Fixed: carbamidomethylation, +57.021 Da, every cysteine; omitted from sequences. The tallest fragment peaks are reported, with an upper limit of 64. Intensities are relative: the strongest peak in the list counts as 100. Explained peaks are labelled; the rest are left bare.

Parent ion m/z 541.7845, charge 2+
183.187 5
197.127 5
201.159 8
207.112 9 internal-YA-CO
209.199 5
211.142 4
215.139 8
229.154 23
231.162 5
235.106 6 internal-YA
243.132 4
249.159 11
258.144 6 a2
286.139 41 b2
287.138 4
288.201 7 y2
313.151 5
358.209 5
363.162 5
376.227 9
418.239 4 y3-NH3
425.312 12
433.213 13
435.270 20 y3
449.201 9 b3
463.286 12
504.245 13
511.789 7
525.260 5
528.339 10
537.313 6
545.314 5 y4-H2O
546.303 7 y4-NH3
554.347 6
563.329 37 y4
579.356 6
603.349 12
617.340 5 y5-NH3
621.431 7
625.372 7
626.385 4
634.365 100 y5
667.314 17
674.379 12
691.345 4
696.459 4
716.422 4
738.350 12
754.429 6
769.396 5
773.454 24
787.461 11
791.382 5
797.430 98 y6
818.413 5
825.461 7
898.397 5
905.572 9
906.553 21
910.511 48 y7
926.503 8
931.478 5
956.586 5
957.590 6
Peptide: [Carbamyl]-ELYAQFLR
Posterior probability: 99%
PTMs: carbamylation on the N-terminus | Formula: C50H75N13O14 | Error: -1.1 ppm | Taxon: Homo sapiens | Measured neutral mass: 1081.554 Da

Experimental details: The sample is from Homo sapiens. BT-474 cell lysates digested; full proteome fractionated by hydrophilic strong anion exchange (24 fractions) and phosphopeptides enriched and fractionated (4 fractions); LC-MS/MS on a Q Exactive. Experimental condition: strain: BT-474; material: cultured breast cancer cells; extract: full proteome, hydrophilic strong anion exchange fractionation; fraction: 12. The digesting enzyme was trypsin. These are HCD spectra.